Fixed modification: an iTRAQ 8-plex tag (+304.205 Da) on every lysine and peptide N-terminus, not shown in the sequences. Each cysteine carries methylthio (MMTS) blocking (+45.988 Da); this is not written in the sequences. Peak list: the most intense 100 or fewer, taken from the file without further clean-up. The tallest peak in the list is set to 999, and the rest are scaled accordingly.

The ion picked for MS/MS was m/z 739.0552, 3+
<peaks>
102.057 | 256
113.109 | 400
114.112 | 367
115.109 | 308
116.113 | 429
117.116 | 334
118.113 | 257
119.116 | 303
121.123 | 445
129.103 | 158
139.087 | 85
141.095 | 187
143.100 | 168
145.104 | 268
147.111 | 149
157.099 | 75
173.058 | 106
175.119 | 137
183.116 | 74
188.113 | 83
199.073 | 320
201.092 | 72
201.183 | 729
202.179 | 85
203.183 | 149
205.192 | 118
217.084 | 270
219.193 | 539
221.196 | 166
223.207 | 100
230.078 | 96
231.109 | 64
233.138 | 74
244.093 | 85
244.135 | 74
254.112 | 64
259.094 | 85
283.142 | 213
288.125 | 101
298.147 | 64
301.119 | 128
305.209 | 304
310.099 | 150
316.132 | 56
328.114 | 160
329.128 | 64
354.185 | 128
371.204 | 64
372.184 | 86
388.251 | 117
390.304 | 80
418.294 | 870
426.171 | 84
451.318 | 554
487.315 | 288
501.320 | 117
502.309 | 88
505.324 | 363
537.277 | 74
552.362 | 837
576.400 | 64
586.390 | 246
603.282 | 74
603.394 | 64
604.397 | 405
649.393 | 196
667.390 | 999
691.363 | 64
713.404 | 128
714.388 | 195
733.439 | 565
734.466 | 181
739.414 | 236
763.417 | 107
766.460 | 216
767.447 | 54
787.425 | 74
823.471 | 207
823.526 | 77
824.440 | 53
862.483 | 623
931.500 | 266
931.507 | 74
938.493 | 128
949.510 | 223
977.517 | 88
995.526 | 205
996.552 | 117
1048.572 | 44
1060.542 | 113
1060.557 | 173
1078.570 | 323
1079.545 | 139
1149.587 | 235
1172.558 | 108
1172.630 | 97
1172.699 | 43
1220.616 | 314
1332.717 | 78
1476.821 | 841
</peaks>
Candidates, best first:
- LSVEESEAAGDGVDTK	99%
PTMs: only the fixed ones
Precursor mass error: -1.8 ppm
Matched intensity: 53%
Backbone bonds with an ion: 15 of 15
From protein: Nuclear autoantigenic sperm protein (NASP, P49321)
Position in protein: 427-442
Taxon: Homo sapiens
Observed mass: 2214.144 Da
Stretches of unproven order: none
Matched peaks:
m/z 667.390: y_3
m/z 418.294: b_1
m/z 552.362: y_2
m/z 862.483: b_5
m/z 733.439: b_4
m/z 451.318: y_1
m/z 116.113: tag reporter
m/z 604.397: b_3
m/z 113.109: tag reporter
m/z 114.112: tag reporter
m/z 505.324: b_2
m/z 117.116: tag reporter
m/z 1078.570: b_7
m/z 1220.616: b_9
m/z 115.109: tag reporter
m/z 305.209: intact tag
m/z 119.116: tag reporter
m/z 487.315: b_2-H2O
m/z 118.113: tag reporter
m/z 586.390: b_3-H2O
m/z 1149.587: b_8
m/z 949.510: b_6
m/z 766.460: y_4
m/z 823.471: y_5
m/z 995.526: y_7
m/z 649.393: y_3-H2O
m/z 938.493: y_6
m/z 1060.542: b_7-H2O
m/z 230.078: int GDG
m/z 977.517: y_7-H2O
m/z 244.093: int AGD
m/z 390.304: a_1
m/z 931.507: b_6-H2O
m/z 576.400: a_3
m/z 1048.572: y_8-H2O

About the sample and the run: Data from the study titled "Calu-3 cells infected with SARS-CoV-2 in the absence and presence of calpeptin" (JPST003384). The sample material stems from Homo sapiens. Conditions of this sample: strain: Calu-3; material: cells. Protein digestion was performed with trypsin. The instrument was TripleTOF 5600.